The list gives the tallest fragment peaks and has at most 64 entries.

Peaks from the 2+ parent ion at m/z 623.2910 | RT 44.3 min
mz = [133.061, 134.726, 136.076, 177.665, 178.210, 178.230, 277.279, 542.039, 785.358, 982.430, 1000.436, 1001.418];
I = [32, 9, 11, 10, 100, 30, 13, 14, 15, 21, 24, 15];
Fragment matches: y1 133.061 | b5 785.358 | b7 1000.436 | b7-H2O 982.430 | imm. Y 136.076
Leading candidate: K[GG]YSEYQSIN (high)
Mods: a diglycine remnant of ubiquitin on K1 | Theoretical neutral mass: 1244.5673 Da | Explained intensity: 35% | From protein: Glycosylated lysosomal membrane protein (GLMP, Q8WWB7) | Location: 398-406 | Protein's organism: Homo sapiens | Observed mass: 1244.567 Da

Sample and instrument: organism=Homo sapiens. Conditions of this sample: strain: HEK293T; material: cells; genotype: mysterin RZ finger mutant (H4509A) overexpression; extract: K-ε-GG ubiquitin remnant peptide enrichment. The proteins were cleaved with trypsin. The instrument was Orbitrap Fusion Lumos, and the fragmentation method was HCD.